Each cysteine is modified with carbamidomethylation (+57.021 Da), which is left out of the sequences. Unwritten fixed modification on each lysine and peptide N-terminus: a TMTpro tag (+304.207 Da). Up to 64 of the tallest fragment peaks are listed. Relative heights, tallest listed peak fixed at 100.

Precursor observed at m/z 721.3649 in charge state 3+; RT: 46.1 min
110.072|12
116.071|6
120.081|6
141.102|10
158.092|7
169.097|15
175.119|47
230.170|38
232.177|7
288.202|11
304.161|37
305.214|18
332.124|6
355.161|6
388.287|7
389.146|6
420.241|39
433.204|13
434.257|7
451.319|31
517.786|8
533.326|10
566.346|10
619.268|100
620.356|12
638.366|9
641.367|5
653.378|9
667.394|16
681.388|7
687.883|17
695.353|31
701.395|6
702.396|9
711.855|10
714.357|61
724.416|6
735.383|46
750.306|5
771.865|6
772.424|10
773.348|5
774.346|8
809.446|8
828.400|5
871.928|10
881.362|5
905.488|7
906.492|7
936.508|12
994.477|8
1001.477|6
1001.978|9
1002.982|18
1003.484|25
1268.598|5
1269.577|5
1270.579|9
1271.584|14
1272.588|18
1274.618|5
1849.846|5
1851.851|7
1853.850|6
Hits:
  DLSN[+0.9840]GGKFDGEEER (0.99)
PTMs: deamidation on N4; Theoretical neutral mass: 2161.0784 Da; Mass error: -2.6 ppm; Bonds covered: 9 of 13; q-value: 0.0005; Measured neutral mass: 2161.073 Da; Order not fixed by the main ion series: G5-K7, F8-D9, G10-E11
Ions assigned: immonium F 120.081 | y1-NH3 158.092 | y1 175.119 | y2 304.161 | intact tag 305.214 | b1 420.241 | y3 433.204 | b2 533.326 | y5 619.268 | b3 620.356 | b7^2 641.367 | y10^2 714.357 | b4 735.383 | y11^2 771.865 | y13^2 871.928 | y7 881.362

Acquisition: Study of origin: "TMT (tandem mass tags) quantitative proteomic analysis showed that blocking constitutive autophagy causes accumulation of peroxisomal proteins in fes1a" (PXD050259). The sample analysed here came from Arabidopsis thaliana. Experimental condition: material: seedlings; medium: MS solid medium. The digestion used trypsin. The measurements used Q Exactive HF as the mass spectrometer and HCD for fragmentation.